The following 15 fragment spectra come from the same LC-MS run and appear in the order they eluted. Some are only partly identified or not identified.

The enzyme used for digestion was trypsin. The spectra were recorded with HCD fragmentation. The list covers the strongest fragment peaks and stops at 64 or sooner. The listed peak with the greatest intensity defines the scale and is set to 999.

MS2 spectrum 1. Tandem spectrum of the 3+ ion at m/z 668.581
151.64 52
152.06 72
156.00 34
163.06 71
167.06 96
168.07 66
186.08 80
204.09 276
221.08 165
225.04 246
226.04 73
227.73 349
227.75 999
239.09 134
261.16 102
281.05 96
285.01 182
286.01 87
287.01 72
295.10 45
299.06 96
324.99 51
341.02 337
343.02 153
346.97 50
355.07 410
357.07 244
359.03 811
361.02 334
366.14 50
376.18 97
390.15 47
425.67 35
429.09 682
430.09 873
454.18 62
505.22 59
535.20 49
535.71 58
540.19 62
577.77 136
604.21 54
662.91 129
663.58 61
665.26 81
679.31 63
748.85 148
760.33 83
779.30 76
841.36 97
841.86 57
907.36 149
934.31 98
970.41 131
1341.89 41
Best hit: SGC[Carbamidomethyl]SGHC[Carbamidomethyl]TSYGANC[Carbamidomethyl]EN[Deamidated]GGK - fairly high
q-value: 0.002
Measured neutral mass: 2002.721 Da
Assignments: y3 = 261.16, y4 = 376.18, y5 = 505.22, y6 = 665.26, y7 = 779.30, y7++ = 390.15, y8++ = 425.67, y9 = 907.36, y9++ = 454.18, y10++ = 535.71, b9 = 934.31, b10-H2O++ = 540.19, b12-H2O++ = 604.21, p-NH3+++ = 662.91

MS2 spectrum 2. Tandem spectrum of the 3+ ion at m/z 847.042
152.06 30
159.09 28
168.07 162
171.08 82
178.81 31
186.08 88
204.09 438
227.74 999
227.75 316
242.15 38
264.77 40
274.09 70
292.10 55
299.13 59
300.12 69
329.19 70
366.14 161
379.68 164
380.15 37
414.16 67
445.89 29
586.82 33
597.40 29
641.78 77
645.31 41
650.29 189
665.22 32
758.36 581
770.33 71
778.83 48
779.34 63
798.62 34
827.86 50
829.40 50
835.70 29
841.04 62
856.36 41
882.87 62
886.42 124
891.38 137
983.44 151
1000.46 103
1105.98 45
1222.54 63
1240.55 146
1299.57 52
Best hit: GDTGPAGP[Oxidation]KGEP[Oxidation]GSP[Oxidation]GENGAP[Oxidation]GQMGPR - very low / GDTGP[Oxidation]AGPKGEP[Oxidation]GSP[Oxidation]GENGAP[Oxidation]GQMGPR - very low
Measured neutral mass: 2538.104 Da
Assignments for the first candidate: y3 = 329.19, y6 = 645.31, y7 = 758.36, y7++ = 379.68, y8 = 829.40, y9 = 886.42, y10 = 1000.46, y13 = 1299.57, y13++ = 650.29, y16++ = 778.83, b11 = 983.44, b14 = 1240.55, b17++ = 770.33, b20++ = 891.38, b24++ = 1105.98, y13-NH3++ = 641.78, b14-H2O = 1222.54, b20-NH3++ = 882.87, p-H2O+++ = 841.04, int. GP[Oxidation] = 171.08, int. P[Oxidation]K = 242.15, int. P[Oxidation]GQ = 299.13, int. GEP[Oxidation] = 300.12, int. P[Oxidation]GEN = 414.16

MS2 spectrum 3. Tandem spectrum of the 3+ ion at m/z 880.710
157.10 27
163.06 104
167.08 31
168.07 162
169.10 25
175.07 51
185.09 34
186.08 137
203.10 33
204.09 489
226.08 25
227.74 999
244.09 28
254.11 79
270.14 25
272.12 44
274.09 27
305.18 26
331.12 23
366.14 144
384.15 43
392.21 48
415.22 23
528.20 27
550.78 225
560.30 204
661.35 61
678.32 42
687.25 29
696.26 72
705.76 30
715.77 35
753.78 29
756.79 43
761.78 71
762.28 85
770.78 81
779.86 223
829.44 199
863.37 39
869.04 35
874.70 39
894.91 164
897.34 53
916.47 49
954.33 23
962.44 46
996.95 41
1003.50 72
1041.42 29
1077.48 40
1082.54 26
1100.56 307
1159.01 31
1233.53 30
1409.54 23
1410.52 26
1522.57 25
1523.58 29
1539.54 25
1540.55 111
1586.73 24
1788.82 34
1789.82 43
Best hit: SSSSASQSN[Deamidated]HSC[Carbamidomethyl]TSMPSSPATPASGTK - medium / SSSSASQ[Deamidated]SNHSC[Carbamidomethyl]TSMPSSPATPASGTK - very low
Measured neutral mass: 2639.108 Da
Assignments for the first candidate: y3 = 305.18, y4 = 392.21, y6 = 560.30, y7 = 661.35, y9 = 829.44, y9++ = 415.22, y10 = 916.47, y11 = 1003.50, y12 = 1100.56, y12++ = 550.78, y25++ = 1233.53, b2 = 175.07, b14 = 1409.54, b15 = 1540.55, b15++ = 770.78, y12-H2O = 1082.54, b3-H2O = 244.09, b4-H2O = 331.12, b14-H2O++ = 696.26, b15-H2O = 1522.57, b15-H2O++ = 761.78, b15-NH3++ = 762.28, b18-H2O++ = 897.34, p-H2O+++ = 874.70, int. PSS-H2O = 254.11, int. PAT = 270.14, int. PSS = 272.12, b15-H2O M+1 = 1523.58

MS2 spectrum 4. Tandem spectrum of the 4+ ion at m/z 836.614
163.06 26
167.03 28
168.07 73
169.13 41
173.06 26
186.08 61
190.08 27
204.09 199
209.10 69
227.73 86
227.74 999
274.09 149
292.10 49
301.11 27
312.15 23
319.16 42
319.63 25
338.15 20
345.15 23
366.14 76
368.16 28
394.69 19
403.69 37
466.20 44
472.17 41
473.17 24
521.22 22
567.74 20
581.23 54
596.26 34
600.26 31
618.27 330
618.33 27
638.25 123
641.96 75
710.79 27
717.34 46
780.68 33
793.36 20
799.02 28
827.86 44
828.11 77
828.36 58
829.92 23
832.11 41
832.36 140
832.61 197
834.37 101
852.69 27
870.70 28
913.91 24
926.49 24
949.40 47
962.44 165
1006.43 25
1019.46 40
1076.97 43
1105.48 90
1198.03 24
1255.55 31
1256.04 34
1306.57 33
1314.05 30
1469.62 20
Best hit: HAEQN[Deamidated]GPVDGQGDNPGTQAAEHGADTAVPSDGDK - high
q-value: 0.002
Measured neutral mass: 3342.427 Da
Assignments: y3 = 319.16, y5 = 521.22, y6 = 618.27, y7 = 717.34, y8++ = 394.69, y19++ = 913.91, y20++ = 962.44, y20+++ = 641.96, y21++ = 1019.46, y22++ = 1076.97, y23++ = 1105.48, y25++ = 1198.03, y25+++ = 799.02, y26++ = 1255.55, b2 = 209.10, b3 = 338.15, b4 = 466.20, b5 = 581.23, b6 = 638.25, b6++ = 319.63, b7++ = 368.16, b8 = 834.37, b9 = 949.40, b10 = 1006.43, b11++ = 567.74, b12++ = 596.26, b14++ = 710.79, b24+++ = 780.68, b26+++ = 852.69, b27++ = 1314.05, y6-H2O = 600.26, p-H2O++++ = 832.11, p-NH3++++ = 832.36, int. N[Deamidated]G = 173.06, int. QN[Deamidated]G = 301.11, int. PVD = 312.15, int. PSDGD = 472.17, p-NH3++++ M+1 = 832.61

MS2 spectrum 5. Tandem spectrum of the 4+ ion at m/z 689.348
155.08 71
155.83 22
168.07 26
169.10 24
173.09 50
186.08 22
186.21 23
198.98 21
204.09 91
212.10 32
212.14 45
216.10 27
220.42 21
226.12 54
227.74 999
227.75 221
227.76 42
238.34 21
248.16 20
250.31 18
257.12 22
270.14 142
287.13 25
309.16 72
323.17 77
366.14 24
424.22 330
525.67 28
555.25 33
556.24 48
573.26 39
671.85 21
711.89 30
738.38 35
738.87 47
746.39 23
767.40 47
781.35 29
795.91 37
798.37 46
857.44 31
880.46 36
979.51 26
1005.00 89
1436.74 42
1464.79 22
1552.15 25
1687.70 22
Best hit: QTSQQPAGPPAQQRPPPQGGPPQPGPGP - fairly high
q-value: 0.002
Measured neutral mass: 2753.363 Da
Assignments: y2 = 173.09, y3 = 270.14, y5 = 424.22, y8 = 746.39, b5 = 573.26, b8 = 798.37, b14++ = 738.38, b20++ = 1005.00, y2-H2O = 155.08, y4-H2O = 309.16, b2-H2O = 212.10, b5-H2O = 555.25, b5-NH3 = 556.24, b8-NH3 = 781.35, int. PAG = 226.12, int. PPQ = 323.17, b14++ M+1 = 738.87

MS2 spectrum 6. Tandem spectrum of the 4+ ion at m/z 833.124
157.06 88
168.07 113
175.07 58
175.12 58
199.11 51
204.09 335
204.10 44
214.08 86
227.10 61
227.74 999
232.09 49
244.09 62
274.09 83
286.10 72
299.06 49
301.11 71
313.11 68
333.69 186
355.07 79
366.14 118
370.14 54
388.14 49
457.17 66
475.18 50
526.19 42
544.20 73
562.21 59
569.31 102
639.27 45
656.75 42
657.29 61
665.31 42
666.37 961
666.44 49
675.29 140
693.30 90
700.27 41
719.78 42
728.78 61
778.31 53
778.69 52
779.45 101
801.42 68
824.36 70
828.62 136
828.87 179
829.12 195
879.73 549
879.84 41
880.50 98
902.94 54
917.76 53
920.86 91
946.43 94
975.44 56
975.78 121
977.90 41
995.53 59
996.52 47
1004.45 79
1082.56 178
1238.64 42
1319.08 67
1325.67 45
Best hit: SGSSSSSIPESQSNHSN[Deamidated]QSDSGVSDTLPSGHIR - low / SGSSSSSIPESQSN[Deamidated]HSNQSDSGVSDTLPSGHIR - low
Measured neutral mass: 3328.467 Da
Assignments for the first candidate: y1 = 175.12, y5 = 569.31, y6 = 666.37, y6++ = 333.69, y7 = 779.45, y8 = 880.50, y9 = 995.53, y10 = 1082.56, y12 = 1238.64, y13 = 1325.67, y25++ = 1319.08, y25+++ = 879.73, y27+++ = 946.43, y28+++ = 975.44, y29+++ = 1004.45, b3 = 232.09, b8 = 693.30, b3-H2O = 214.08, b4-H2O = 301.11, b5-H2O = 388.14, b6-H2O = 475.18, b7-H2O = 562.21, b8-H2O = 675.29, a3 = 204.10, a8 = 665.31, p-H2O++++ = 828.62, p-NH3++++ = 828.87, int. SS-H2O = 157.06, int. SS = 175.07, int. PE-CO = 199.11, int. PE = 227.10, int. N[Deamidated]Q = 244.09, p-NH3++++ M+1 = 829.12, y28+++ M+1 = 975.78

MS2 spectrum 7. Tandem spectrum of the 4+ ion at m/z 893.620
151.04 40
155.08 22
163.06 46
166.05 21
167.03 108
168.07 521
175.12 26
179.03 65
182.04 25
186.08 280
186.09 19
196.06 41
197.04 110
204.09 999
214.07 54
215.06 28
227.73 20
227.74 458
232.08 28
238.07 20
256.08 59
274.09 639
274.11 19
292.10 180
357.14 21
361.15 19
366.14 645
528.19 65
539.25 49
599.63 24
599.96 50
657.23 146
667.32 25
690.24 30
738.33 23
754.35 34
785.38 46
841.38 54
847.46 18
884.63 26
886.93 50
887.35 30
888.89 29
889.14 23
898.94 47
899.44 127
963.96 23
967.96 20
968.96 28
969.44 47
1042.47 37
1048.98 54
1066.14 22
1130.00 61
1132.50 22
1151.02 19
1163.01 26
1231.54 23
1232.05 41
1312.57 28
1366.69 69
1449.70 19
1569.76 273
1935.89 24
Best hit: QGGYSSQSN[Deamidated]YSSPGSSQSYSGPASSYQSSQGGYSR - low / QGGYSSQ[Deamidated]SNYSSPGSSQSYSGPASSYQSSQGGYSR - very low / QGGYSSQSNYSSPGSSQSYSGPASSYQSSQGGYSR with an M+1 precursor - very low
Measured neutral mass: 3570.451 Da
Assignments for the first candidate: y1 = 175.12, y5 = 539.25, y6 = 667.32, y7 = 754.35, y8 = 841.38, y9 = 969.44, y10 = 1132.50, y20++ = 1042.47, y23++ = 1163.01, b2 = 186.09

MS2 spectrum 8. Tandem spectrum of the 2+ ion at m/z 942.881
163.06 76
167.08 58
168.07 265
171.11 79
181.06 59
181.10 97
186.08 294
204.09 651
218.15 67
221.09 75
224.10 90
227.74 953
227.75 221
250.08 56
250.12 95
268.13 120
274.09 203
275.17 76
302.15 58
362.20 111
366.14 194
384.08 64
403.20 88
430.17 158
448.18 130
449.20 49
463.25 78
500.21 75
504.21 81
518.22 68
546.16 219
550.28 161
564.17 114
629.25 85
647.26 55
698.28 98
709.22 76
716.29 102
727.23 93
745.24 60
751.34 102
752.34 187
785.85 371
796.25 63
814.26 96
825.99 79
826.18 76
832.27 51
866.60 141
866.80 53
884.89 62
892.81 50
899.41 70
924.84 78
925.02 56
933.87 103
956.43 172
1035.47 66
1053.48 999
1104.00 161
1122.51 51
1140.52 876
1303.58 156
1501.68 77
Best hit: ESS[Phospho]PTYSPGFSDSTSGAK - fairly high / ES[Phospho]SPTYSPGFSDSTSGAK - very low
Measured neutral mass: 1883.747 Da
Assignments for the first candidate: y2 = 218.15, y3 = 275.17, y4 = 362.20, y5 = 463.25, y6 = 550.28, y8 = 752.34, y9 = 899.41, y10 = 956.43, y11 = 1053.48, y12 = 1140.52, y13 = 1303.58, y15 = 1501.68, y15++ = 751.34, b3 = 384.08, b6 = 745.24, b7 = 832.27, y11-H2O = 1035.47, y12-H2O = 1122.51, y16-H3PO4++ = 785.85, b5-H2O = 564.17, b6-H3PO4 = 647.26, b6-H2O = 727.23, b7-H2O = 814.26, p-H2O++ = 933.87, int. PGF = 302.15, int. PTYS = 449.20, int. PGFSD = 504.21

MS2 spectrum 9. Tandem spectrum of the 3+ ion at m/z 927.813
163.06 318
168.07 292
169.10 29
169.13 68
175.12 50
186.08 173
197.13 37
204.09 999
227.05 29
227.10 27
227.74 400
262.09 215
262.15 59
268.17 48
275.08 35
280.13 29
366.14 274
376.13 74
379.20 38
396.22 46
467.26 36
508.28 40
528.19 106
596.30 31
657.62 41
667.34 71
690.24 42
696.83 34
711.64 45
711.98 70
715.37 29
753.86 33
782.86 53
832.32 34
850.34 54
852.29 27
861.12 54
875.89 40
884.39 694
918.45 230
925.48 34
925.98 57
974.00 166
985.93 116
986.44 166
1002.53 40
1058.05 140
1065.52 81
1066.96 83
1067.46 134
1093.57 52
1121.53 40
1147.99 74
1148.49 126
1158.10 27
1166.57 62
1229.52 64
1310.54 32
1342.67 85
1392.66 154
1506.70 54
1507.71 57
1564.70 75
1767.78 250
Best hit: EAPVAQAPAPPPGQKPAGDAAAGSGSGVLGR - fairly high
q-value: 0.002
Measured neutral mass: 2780.417 Da
Assignments: y1 = 175.12, y12 = 1002.53, y16 = 1342.67, y21++ = 925.48, y22++ = 974.00, y24++ = 1058.05, y25++ = 1093.57, y29+++ = 861.12, b6 = 596.30, b7 = 667.34, b20++ = 925.98, y8-NH3 = 715.37, b3-H2O = 280.13, b4-H2O = 379.20

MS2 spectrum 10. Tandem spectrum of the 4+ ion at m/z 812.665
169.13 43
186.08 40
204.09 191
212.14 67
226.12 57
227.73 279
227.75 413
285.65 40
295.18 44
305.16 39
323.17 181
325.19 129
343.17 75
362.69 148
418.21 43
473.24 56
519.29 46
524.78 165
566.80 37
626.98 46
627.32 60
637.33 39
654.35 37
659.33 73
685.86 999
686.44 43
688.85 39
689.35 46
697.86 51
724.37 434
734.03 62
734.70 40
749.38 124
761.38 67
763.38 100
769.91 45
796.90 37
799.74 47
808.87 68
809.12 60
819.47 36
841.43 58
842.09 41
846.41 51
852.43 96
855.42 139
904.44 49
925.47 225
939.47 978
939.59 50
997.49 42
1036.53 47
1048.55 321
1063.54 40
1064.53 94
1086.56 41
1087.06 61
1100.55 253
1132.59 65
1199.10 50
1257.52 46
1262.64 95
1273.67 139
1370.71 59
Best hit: RAN[Deamidated]SVQASRPAPASMPSPAPPQPVQPGPPGGSR - fairly high
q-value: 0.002
Measured neutral mass: 3246.631 Da
Assignments: y5 = 473.24, y6++ = 285.65, y7 = 627.32, y8 = 724.37, y8++ = 362.69, y9 = 852.43, y11 = 1048.55, y11++ = 524.78, y13 = 1273.67, y13++ = 637.33, y14 = 1370.71, y14++ = 685.86, y16++ = 769.91, b3 = 343.17, b13++ = 654.35, b14++ = 697.86, b15++ = 763.38, b17++ = 855.42, b19++ = 939.47, b22++ = 1100.55, b22+++ = 734.03, b25++ = 1262.64, b25+++ = 842.09, y7-H2O++ = 305.16, b14-H2O++ = 688.85, b14-NH3++ = 689.35, b17-H2O++ = 846.41, int. PQ = 226.12, int. PPQ = 323.17, int. QPV = 325.19, int. PPQPV = 519.29

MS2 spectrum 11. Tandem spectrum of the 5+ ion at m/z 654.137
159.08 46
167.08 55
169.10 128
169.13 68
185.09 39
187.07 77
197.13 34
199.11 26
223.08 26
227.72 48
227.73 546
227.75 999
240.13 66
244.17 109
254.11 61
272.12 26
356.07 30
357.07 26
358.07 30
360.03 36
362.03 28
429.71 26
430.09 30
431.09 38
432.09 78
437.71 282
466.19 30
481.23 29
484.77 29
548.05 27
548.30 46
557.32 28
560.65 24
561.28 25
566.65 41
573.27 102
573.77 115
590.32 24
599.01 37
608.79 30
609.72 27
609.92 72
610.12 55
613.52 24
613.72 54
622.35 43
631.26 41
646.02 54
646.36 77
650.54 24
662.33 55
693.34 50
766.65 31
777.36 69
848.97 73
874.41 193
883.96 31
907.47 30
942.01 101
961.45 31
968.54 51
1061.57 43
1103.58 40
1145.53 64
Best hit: ADPVLLNNHSN[Deamidated]LKPAPTVPAAPSSPDTTSEPK - very low / ADPVLLN[Deamidated]NHSNLKPAPTVPAAPSSPDTTSEPK - very low / ADPVLLNN[Deamidated]HSNLKPAPTVPAAPSSPDTTSEPK - very low
Measured neutral mass: 3265.649 Da
Assignments for the first candidate: y2 = 244.17, y5 = 561.28, y6 = 662.33, y7 = 777.36, y8 = 874.41, y8++ = 437.71, y9 = 961.45, y9++ = 481.23, y11 = 1145.53, y11++ = 573.27, y12++ = 608.79, b2 = 187.07, b18++ = 942.01, b21++ = 1061.57, b17-NH3++ = 883.96, a2 = 159.08, int. PAA = 240.13, int. PSS-H2O = 254.11, int. PSS = 272.12, int. PDTTSE = 631.26, y11++ M+1 = 573.77

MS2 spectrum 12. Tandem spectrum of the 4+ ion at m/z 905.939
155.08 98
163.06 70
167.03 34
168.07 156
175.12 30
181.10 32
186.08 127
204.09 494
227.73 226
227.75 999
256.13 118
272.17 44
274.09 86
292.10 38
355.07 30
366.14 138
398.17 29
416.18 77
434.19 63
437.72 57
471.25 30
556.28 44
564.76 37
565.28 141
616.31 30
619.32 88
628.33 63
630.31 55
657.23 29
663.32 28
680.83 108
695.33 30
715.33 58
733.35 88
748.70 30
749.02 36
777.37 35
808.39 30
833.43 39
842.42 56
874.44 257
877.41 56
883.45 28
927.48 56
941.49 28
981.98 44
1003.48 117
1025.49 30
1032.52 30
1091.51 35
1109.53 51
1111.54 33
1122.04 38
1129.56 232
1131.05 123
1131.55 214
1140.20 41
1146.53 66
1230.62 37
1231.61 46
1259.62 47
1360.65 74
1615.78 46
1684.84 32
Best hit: SGTSTPTTPGSTAITPGTPPSYSSRTPGTPGTPSYPR with an M+1 precursor - fairly high
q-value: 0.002
Measured neutral mass: 3619.727 Da (M+1 peak)
Assignments: y1 = 175.12, y2 = 272.17, y5 = 619.32, y8 = 874.44, y8++ = 437.72, y10 = 1032.52, y11 = 1129.56, y11++ = 565.28, y12 = 1230.62, b5 = 434.19, b8 = 733.35, b13 = 1146.53, b14 = 1259.62, b15 = 1360.65, b18 = 1615.78, y11-H2O = 1111.54, y11-H2O++ = 556.28, y22-NH3++ = 1122.04, b5-H2O = 416.18, b8-H2O = 715.33, a14 = 1231.61, int. TPG = 256.13

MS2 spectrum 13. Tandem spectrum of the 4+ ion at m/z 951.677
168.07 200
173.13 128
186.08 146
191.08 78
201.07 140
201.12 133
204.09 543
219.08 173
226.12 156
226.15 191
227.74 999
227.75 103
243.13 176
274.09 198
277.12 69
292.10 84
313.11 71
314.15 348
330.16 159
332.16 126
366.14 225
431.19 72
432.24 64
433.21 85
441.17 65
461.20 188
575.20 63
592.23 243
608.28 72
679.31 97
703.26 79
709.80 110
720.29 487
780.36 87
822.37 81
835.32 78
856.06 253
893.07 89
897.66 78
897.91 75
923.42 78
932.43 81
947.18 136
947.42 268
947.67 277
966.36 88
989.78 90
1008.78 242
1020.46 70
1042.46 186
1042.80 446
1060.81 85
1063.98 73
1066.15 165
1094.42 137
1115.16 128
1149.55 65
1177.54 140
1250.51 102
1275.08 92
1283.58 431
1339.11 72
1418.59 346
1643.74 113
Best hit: MSLEFATGDGTQPN[Deamidated]GGLSHTGTPKPAGVQMDQPC[Carbamidomethyl]C[Carbamidomethyl]R - fairly high
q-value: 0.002
Measured neutral mass: 3802.679 Da
Assignments: y4 = 592.23, y5 = 720.29, y6 = 835.32, y7 = 966.36, y8 = 1094.42, y10 = 1250.51, y12 = 1418.59, y12++ = 709.80, y14 = 1643.74, y14++ = 822.37, y18++ = 1020.46, y19++ = 1063.98, y22++ = 1177.54, y24++ = 1283.58, y24+++ = 856.06, y26+++ = 932.43, y28+++ = 989.78, y29+++ = 1008.78, y30+++ = 1042.46, y31+++ = 1066.15, y32+++ = 1115.16, b2 = 219.08, b3 = 332.16, b4 = 461.20, b5 = 608.28, b6 = 679.31, b7 = 780.36, y4-NH3 = 575.20, y5-NH3 = 703.26, y25-NH3++ = 1339.11, b2-H2O = 201.07, b3-H2O = 314.15, a2 = 191.08, a4 = 433.21, p-H2O++++ = 947.18, p-NH3++++ = 947.42, int. SL-CO = 173.13, int. SL = 201.12, int. QP = 226.12, int. PK = 226.15, int. LE = 243.13, int. EF = 277.12, int. SLE = 330.16, p-NH3++++ M+1 = 947.67, y30+++ M+1 = 1042.80

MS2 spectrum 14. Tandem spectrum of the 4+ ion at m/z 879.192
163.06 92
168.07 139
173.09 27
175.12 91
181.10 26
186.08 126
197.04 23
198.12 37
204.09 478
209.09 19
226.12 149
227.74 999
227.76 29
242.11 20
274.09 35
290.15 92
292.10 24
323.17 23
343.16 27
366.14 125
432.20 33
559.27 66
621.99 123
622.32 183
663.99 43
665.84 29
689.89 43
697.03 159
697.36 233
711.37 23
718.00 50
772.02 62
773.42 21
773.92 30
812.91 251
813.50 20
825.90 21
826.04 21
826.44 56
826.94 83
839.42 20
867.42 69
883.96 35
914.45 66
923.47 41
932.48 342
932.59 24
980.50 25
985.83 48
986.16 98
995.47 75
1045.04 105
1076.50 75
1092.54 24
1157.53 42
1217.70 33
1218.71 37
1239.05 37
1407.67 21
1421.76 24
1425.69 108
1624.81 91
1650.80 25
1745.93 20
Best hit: TASTPTPPQTGGSLEPQPN[Deamidated]GESPQVAVIIRPDDR - fairly high
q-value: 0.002
Measured neutral mass: 3512.739 Da
Assignments: y1 = 175.12, y2 = 290.15, y12++ = 689.89, y15++ = 826.44, y16++ = 883.96, y17++ = 932.48, y17+++ = 621.99, y19++ = 1045.04, y19+++ = 697.03, y28+++ = 985.83, b2 = 173.09, b6 = 559.27, b15 = 1425.69, b17 = 1650.80, y17-H2O++ = 923.47, b3-H2O = 242.11, b4-H2O = 343.16, b15-H2O = 1407.67, int. PPQ = 323.17, int. PTPPQT = 622.32, y19+++ M+1 = 697.36, y15++ M+1 = 826.94, y28+++ M+1 = 986.16

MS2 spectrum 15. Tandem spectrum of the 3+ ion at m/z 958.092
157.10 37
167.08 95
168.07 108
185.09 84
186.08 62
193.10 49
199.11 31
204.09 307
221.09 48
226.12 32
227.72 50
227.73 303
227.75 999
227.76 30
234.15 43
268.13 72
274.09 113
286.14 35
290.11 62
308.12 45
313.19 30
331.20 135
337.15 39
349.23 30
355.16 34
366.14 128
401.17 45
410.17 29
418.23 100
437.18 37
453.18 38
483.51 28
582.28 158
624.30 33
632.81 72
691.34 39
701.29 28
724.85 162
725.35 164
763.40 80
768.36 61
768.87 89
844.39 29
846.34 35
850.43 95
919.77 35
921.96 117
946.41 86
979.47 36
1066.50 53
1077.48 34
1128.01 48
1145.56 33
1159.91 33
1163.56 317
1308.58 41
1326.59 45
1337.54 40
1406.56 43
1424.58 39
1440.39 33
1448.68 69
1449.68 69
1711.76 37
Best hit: GYSYFTGSS[Phospho]PPLSPSTPSESPTFSPSK - medium / GYSYFTGS[Phospho]SPPLSPSTPSESPTFSPSK - very low
Measured neutral mass: 2871.254 Da
Assignments for the first candidate: y2 = 234.15, y3 = 331.20, y4 = 418.23, y7 = 763.40, y8 = 850.43, y9 = 979.47, y10 = 1066.50, y11 = 1163.56, y11++ = 582.28, y12++ = 632.81, y14 = 1448.68, y14++ = 724.85, y15++ = 768.36, y18++ = 921.96, y21++ = 1077.48, y22++ = 1128.01, y25++ = 1326.59, b2 = 221.09, b3 = 308.12, b12 = 1337.54, b13 = 1424.58, y3-H2O = 313.19, y3-H2O++ = 157.10, b3-H2O = 290.11, b4-H2O = 453.18, b6-H2O = 701.29, b13-H2O = 1406.56, a2 = 193.10, int. PST-H2O = 268.13, int. PST = 286.14, int. PSES = 401.17, y14++ M+1 = 725.35, y15++ M+1 = 768.87, y14 M+1 = 1449.68